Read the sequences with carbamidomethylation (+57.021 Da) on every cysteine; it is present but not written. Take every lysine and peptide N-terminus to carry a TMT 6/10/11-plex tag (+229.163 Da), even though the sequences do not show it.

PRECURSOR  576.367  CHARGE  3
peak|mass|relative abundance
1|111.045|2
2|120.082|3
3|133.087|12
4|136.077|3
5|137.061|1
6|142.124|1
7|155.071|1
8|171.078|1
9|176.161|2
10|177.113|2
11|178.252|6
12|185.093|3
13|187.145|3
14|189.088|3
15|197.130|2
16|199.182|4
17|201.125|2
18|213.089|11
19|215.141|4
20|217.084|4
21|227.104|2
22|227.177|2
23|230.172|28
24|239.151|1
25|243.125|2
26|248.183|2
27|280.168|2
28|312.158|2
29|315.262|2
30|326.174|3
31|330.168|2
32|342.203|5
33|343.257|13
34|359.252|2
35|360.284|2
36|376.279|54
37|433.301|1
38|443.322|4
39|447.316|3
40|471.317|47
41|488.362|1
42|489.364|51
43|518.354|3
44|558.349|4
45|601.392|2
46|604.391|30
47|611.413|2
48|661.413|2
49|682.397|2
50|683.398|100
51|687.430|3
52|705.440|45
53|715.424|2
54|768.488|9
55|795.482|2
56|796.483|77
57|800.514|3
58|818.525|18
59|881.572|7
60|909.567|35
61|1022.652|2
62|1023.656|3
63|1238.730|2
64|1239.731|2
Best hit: LQPDLIITDIK
Confidence: very strong, 99%
Mods: only the fixed ones; Chemical formula: C74[13C]8H141N15[15N]2O22; Monoisotopic mass: 1726.0646 Da; Bond coverage: 9 of 10; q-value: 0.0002; Protein: Stage 0 sporulation protein A homolog (Dhaf_0198, B8FZI3); Position in protein: 47-57; Residues whose order the peaks leave open: P3-D4
Labelled peaks: 376.279: y(1), 489.364: y(2), 604.391: y(3), 705.440: y(4), 818.525: y(5), 343.257: b(1), 471.317: b(2), 683.398: b(4), 796.483: b(5), 909.567: b(6), 1022.652: b(7), 1238.730: b(9), 359.252: y(1)-NH3, 687.430: y(4)-H2O, 800.514: y(5)-H2O, 315.262: a(1), 443.322: a(2), 768.488: a(5), 881.572: a(6), 185.093: internal PD-CO, 187.145: internal IT-CO, 189.088: internal TD-CO, 197.130: internal IT-H2O, 199.182: internal LI-CO, 213.089: internal PD, 215.141: internal IT, 217.084: internal TD, 227.177: internal LI, 312.158: internal ITD-H2O, 326.174: internal PDL, 330.168: internal ITD, 342.203: internal DLI, 230.172: whole tag, 1023.656: b(7) 13C, 1239.731: b(9) 13C

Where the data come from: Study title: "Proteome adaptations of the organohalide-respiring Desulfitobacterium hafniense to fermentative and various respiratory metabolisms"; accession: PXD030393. Material from Desulfitobacterium hafniense DCB-2 was analysed. Cleavage enzyme: trypsin. Fragmentation: HCD; instrument: Orbitrap Fusion Lumos.